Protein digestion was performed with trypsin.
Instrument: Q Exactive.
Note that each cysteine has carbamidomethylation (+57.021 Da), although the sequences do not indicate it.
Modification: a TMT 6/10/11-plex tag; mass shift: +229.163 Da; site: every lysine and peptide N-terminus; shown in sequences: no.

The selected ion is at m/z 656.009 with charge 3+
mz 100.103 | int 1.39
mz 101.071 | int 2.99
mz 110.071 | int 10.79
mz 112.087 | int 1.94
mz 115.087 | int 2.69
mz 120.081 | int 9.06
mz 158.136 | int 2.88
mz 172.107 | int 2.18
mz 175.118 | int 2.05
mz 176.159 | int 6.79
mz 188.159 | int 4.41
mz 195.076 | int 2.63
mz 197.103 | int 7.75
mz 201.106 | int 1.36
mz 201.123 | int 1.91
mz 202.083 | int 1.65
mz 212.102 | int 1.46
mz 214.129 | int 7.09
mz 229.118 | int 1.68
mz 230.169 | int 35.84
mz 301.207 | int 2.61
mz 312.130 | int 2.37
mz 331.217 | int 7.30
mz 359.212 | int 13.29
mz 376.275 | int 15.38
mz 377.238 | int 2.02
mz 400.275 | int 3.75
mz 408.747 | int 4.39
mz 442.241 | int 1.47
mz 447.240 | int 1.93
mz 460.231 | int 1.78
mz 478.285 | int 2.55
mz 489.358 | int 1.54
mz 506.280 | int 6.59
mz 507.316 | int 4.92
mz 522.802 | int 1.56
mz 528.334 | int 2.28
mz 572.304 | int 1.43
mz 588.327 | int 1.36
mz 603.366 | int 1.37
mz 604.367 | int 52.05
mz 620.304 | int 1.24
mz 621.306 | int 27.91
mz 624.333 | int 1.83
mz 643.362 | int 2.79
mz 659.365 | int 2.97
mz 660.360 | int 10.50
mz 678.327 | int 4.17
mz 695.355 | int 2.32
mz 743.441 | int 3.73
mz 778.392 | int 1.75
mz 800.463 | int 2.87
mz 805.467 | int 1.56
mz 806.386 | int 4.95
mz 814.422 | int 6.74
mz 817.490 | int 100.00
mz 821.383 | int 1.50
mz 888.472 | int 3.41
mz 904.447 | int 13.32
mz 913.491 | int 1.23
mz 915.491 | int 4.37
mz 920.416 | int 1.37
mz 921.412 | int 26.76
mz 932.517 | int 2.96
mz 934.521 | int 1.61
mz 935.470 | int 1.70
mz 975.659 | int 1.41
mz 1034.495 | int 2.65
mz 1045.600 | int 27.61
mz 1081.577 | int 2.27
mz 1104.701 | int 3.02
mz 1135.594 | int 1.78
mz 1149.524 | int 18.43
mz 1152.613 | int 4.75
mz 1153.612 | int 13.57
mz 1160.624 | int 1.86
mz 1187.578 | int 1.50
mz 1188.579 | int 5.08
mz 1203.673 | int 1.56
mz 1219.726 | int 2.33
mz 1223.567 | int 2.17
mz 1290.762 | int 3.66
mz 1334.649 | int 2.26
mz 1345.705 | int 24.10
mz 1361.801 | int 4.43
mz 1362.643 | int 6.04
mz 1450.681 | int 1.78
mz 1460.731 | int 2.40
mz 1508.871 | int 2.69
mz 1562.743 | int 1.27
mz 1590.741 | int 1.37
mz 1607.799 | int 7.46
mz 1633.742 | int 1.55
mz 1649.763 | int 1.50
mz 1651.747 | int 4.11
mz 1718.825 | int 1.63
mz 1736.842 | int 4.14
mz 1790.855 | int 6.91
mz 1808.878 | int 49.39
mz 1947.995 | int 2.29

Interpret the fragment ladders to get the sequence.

The precursor sits at m/z 656.009 with charge 3+, so the neutral mass is 1965.005 Da.

y ions read from the C-terminal end; the starting point is water plus a proton (19.018):
y1 376.275: +357.257 = K(+229.16)
y2 507.316: +131.041 = M
y3 604.367: +97.051 = P
y5 817.490: +213.123 = possibly G + R, or N + V (order not shown)
y6 932.517: +115.027 = D
y7 1045.600: +113.083 = L/I
y8 1160.624: +115.024 = D
y10 1345.705: +185.081 = possibly A + N, or G + Q (order not shown)
y11 1460.731: +115.026 = D
y12 1607.799: +147.068 = F
Last y -> MH+ (whole peptide): 358.21 = E with the terminal +229.16

b ions in order from the N-terminus, measured from a proton (1.007):
b1 359.212: +358.205 = E with the terminal +229.16
b2 506.280: +147.068 = F
b3 621.306: +115.026 = D
b4 678.327: +57.021 = G
b5 806.386: +128.059 = Q
b6 921.412: +115.026 = D
b7 1034.495: +113.083 = L/I
b8 1149.524: +115.029 = D
b10 1362.643: +213.119 = possibly G + R, or N + V (order not shown)
b12 1590.741: +228.098 = possibly D + L/I, or E + V, or M + P, or N + N (order not shown)
Difference between MH+ less water and the last b ion: 357.26 = K(+229.16)

Putting the steps together: EFDGQDLD{213.119}PMK. This is not a full sequence. I and L are not distinguished.

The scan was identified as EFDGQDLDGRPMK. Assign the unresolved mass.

GR accounts for the 213.119 gap (calc. 213.123).
Whole peptide: calculated 1965.003 Da, measured 1965.005.

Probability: 0.99
Fragment matches:
101.07,immonium Q
112.09,immonium R-NH3
120.08,immonium F
201.12,internal-DL-CO
214.13,internal-GR
229.12,internal-DL
230.17,tag ion
331.22,a1
359.21,b1
376.28,y1
442.24,internal-LDGR
478.29,a2
506.28,b2
507.32,y2
572.30,y8-NH3++
604.37,y3
621.31,b3
678.33,b4
743.44,y4-NH3
778.39,a5
800.46,y5-NH3
806.39,b5
817.49,y5
915.49,y6-NH3
921.41,b6
932.52,y6
1034.50,b7
1045.60,y7
1149.52,b8
1160.62,y8
1334.65,a10
1345.71,y10
1362.64,b10
1460.73,y11
1562.74,a12
1590.74,b12
1607.80,y12